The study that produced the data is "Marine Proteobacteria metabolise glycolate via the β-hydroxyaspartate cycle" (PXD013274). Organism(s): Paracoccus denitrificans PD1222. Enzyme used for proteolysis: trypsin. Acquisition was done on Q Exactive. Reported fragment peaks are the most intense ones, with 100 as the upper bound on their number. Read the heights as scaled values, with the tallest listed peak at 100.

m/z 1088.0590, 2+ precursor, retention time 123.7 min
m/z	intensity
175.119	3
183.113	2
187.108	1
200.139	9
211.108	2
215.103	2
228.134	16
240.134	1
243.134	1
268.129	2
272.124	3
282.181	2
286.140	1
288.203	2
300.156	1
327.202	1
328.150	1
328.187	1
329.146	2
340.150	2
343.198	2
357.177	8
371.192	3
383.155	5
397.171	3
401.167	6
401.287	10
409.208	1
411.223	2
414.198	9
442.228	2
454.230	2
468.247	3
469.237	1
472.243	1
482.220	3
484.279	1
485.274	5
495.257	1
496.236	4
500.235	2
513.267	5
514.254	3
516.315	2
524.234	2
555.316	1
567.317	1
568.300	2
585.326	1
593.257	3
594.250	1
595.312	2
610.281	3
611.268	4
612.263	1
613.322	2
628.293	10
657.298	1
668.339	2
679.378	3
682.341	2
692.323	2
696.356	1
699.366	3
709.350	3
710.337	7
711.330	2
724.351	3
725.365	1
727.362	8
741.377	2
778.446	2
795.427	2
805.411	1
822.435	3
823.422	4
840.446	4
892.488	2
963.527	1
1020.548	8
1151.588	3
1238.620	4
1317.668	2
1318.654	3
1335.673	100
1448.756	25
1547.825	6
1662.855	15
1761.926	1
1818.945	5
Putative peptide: NLEGVDVLPSMGANVYDILR
Confidence: very high
Other contenders: none
Modifications: none
Molecular formula: C95H155N25O31S
Monoisotopic mass: 2174.1042 Da
Mass error: -0.3 ppm
Backbone bonds with an ion: 18 of 19
Source protein: Large ribosomal subunit protein uL4 (rplD, A1B028)
Protein's organism: Paracoccus denitrificans
Observed mass: 2174.103 Da
Order not fixed by the main ion series: N1-L2
Peaks accounted for: {"175.119": "y1", "187.108": "int VD-CO", "200.139": "a2", "211.108": "b2-NH3", "215.103": "int VD", "228.134": "b2", "243.134": "int LE", "268.129": "int EGV-H2O", "272.124": "int GVD", "286.140": "int EGV", "288.203": "y2", "300.156": "int LEG", "328.187": "int DVL", "340.150": "b3-NH3", "357.177": "b3", "371.192": "int GVDV", "397.171": "b4-NH3", "401.167": "int EGVD", "401.287": "y3", "414.198": "b4", "485.274": "a5", "495.257": "b5-H2O", "496.236": "b5-NH3", "513.267": "b5", "516.315": "y4", "610.281": "b6-H2O", "611.268": "b6-NH3", "628.293": "b6", "668.339": "y12²⁺", "679.378": "y5", "699.366": "a7", "709.350": "b7-H2O", "710.337": "b7-NH3", "727.362": "b7", "778.446": "y6", "822.435": "b8-H2O", "823.422": "b8-NH3", "840.446": "b8", "892.488": "y7", "963.527": "y8", "1020.548": "y9", "1151.588": "y10", "1238.620": "y11", "1317.668": "y12-H2O", "1318.654": "y12-NH3", "1335.673": "y12", "1448.756": "y13", "1547.825": "y14", "1662.855": "y15", "1761.926": "y16", "1818.945": "y17"}